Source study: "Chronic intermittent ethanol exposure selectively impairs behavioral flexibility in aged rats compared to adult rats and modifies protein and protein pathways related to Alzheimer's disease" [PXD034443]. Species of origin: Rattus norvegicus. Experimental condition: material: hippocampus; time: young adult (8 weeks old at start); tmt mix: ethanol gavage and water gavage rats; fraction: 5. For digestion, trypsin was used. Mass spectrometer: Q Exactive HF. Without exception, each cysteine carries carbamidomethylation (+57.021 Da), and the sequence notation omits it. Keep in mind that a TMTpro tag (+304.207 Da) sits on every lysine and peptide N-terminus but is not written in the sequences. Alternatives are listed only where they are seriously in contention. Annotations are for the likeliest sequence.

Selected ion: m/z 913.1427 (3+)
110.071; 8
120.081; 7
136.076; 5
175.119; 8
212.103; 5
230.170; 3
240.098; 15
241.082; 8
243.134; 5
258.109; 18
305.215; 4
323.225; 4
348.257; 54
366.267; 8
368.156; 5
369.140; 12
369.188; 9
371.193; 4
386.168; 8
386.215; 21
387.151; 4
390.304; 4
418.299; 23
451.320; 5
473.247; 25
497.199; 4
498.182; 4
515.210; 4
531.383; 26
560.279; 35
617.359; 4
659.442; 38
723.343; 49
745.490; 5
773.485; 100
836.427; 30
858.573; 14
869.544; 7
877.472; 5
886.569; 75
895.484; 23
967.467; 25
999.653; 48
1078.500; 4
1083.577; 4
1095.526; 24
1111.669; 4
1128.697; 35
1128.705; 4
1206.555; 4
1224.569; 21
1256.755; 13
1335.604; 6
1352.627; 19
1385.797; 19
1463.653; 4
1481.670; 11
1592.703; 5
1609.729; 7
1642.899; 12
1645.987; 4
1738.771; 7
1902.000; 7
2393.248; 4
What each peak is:
175.119 → y1
386.215 → y3
473.247 → y4
560.279 → y5
723.343 → y6
836.427 → y7
967.467 → y8
1095.526 → y9
1224.569 → y10
1352.627 → y11
1481.670 → y12
1609.729 → y13
1738.771 → y14
418.299 → b1
531.383 → b2
659.442 → b3
773.485 → b4
886.569 → b5
999.653 → b6
1128.697 → b7
1256.755 → b8
1385.797 → b9
1642.899 → b11
1902.000 → b13
369.188 → y3-NH3
1078.500 → y9-NH3
1206.555 → y10-H2O
1335.604 → y11-NH3
1463.653 → y12-H2O
1592.703 → y13-NH3
869.544 → b5-NH3
1111.669 → b7-NH3
390.304 → a1
745.490 → a4
858.573 → a5
212.103 → int(PN)
240.098 → int(EQ-H2O)
243.134 → int(LE)
258.109 → int(EQ)
368.156 → int(QEQ-H2O)
369.140 → int(EQE-H2O)
371.193 → int(LEQ)
386.168 → int(QEQ)
387.151 → int(EQE)
515.210 → int(EQEQ)
136.076 → imm. Y
305.215 → whole tag
Top hit: LLQNILEQEQEQMLYSSPNR [confident, 99%]
Calculated monoisotopic mass: 2736.4077 Da
Precursor mass error: -0.5 ppm
Explained intensity: 85%
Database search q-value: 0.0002
Observed mass: 2736.406 Da
Residues the ladder does not order: P18-N19